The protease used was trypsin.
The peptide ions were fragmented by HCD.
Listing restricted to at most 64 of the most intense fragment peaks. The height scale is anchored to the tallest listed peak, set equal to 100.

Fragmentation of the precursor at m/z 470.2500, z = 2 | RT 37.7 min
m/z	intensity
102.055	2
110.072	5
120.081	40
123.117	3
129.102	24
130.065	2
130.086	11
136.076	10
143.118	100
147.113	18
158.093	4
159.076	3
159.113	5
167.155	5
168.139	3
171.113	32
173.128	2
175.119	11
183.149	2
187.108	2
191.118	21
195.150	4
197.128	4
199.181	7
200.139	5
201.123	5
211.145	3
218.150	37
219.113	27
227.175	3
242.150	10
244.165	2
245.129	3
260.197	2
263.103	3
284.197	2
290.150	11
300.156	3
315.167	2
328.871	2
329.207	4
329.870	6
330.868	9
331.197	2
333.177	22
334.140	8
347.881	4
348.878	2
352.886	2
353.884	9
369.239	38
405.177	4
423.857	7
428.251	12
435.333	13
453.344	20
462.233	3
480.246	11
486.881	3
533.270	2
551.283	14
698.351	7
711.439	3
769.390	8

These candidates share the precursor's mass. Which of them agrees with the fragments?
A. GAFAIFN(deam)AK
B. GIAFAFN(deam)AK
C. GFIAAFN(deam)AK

Final answer: B, GIAFAFN(deam)AK.

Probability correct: 99%
Annotation: {"120.08": "Imm-F", "129.10": "y1-H2O", "130.09": "y1-NH3", "143.12": "a2", "147.11": "y1", "171.11": "b2", "191.12": "internal-AF-CO", "200.14": "y2-H2O", "201.12": "y2-NH3", "218.15": "y2", "219.11": "internal-AF", "242.15": "b3", "263.10": "internal-FN(deam)", "290.15": "internal-AFA", "315.17": "y3-H2O", "333.18": "y3", "334.14": "internal-AFN(deam)", "405.18": "internal-AFN(deam)A", "462.23": "y4-H2O", "480.25": "y4", "551.28": "y5", "698.35": "y6", "769.39": "y7"}